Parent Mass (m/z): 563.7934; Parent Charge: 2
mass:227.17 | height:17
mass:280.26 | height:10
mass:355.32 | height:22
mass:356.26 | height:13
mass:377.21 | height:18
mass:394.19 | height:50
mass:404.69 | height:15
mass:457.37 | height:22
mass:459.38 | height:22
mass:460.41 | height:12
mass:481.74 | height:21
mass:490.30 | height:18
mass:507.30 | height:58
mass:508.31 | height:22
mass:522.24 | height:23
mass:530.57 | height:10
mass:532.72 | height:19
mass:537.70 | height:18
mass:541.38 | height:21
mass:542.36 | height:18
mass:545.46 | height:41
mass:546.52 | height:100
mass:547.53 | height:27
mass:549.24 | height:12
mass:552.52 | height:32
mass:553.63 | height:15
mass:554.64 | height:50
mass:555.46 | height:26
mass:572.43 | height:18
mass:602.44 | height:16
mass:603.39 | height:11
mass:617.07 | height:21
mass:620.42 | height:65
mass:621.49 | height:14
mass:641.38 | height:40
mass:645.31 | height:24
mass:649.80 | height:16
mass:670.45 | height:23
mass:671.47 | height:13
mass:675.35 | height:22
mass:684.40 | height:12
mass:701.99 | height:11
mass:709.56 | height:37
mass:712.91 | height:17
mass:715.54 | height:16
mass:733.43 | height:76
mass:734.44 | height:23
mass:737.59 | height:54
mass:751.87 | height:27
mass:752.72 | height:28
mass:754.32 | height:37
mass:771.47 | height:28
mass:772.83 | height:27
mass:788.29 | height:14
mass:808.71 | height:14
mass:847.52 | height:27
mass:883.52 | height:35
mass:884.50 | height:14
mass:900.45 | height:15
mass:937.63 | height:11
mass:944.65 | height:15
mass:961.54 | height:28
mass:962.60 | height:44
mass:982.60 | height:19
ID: ILETYLNNF (confidence 99%)
Formula: C53H79N11O16 | Calculated monoisotopic mass: 1125.5706 Da | Matched intensity: 37% | Precursor neutral mass: 1125.572 Da | Stretches of unproven order: none
Matched peaks: 280.26 is y_2, 394.19 is y_3, 507.30 is y_4, 670.45 is y_5, 771.47 is y_6, 900.45 is y_7, 227.17 is b_2, 356.26 is b_3, 457.37 is b_4, 620.42 is b_5, 733.43 is b_6, 847.52 is b_7, 961.54 is b_8, 377.21 is y_3-NH3, 490.30 is y_4-NH3, 602.44 is b_5-H2O, 554.64 is p-H2O^2, 508.31 is y_4 isotope, 621.49 is b_5 isotope, 671.47 is y_5 isotope, 734.44 is b_6 isotope

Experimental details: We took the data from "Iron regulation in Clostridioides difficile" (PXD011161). Species of origin: Clostridioides difficile 050-P50-2011. Conditions of this sample: material: cells (cytoplasmic proteome); genotype: wild type; treatment: low iron; dose: 0.2 µM iron; time: exponential growth phase; medium: Clostridium difficile minimal medium (CDMM). Protein digestion was performed with trypsin. Setup: LTQ Orbitrap Elite, CID. MS2 resolution: low (0.5 m/z tolerance).